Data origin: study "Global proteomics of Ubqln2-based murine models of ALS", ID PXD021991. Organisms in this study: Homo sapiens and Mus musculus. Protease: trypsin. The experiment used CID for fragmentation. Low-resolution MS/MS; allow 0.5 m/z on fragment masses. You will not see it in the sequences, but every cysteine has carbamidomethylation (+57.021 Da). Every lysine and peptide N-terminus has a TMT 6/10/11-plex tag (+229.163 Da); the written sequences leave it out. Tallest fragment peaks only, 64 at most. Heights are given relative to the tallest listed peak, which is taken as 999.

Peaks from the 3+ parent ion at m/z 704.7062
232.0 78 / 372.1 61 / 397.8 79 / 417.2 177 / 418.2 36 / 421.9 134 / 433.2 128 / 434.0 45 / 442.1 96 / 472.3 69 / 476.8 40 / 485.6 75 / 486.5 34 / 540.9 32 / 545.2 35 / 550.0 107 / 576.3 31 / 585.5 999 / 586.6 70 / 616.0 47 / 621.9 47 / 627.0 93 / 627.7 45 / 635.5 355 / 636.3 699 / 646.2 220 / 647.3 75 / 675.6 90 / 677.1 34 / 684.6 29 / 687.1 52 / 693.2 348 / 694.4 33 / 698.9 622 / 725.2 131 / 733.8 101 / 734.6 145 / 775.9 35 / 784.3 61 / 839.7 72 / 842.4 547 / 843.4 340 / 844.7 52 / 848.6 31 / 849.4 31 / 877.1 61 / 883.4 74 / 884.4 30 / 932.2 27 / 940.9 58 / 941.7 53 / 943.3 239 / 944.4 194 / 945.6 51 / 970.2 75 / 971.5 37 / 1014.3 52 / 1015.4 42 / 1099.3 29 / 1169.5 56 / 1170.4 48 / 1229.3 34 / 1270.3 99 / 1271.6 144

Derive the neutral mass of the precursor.
It is 2111.097 Da, since (m/z − 1.00728) × 3 gives that value.

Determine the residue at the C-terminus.
Arginine, symbol R.

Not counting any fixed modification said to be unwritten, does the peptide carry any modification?
None to report.

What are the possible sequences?
AAPQQSASQATPVTQGQGR
Match probability: 0.99

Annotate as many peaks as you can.
232.0 y2, 372.1 b2, 417.2 y4, 418.2 y4 13C, 421.9 y8^2+, 442.1 b7^2+, 472.3 y9^2+, 545.2 y5, 550.0 b9^2+, 585.5 b10^2+, 627.0 b11-H2O^2+, 636.3 b11^2+, 646.2 y6, 647.3 y6 13C, 694.4 y14^2+, 698.9 precursor-H2O^3+, 725.2 b5, 733.8 b13^2+, 842.4 y8, 843.4 y8 13C, 883.4 b7, 884.4 b7 13C, 940.9 b17^2+, 943.3 y9, 1014.3 y10, 1015.4 y10 13C, 1169.5 b10, 1170.4 b10 13C, 1270.3 b11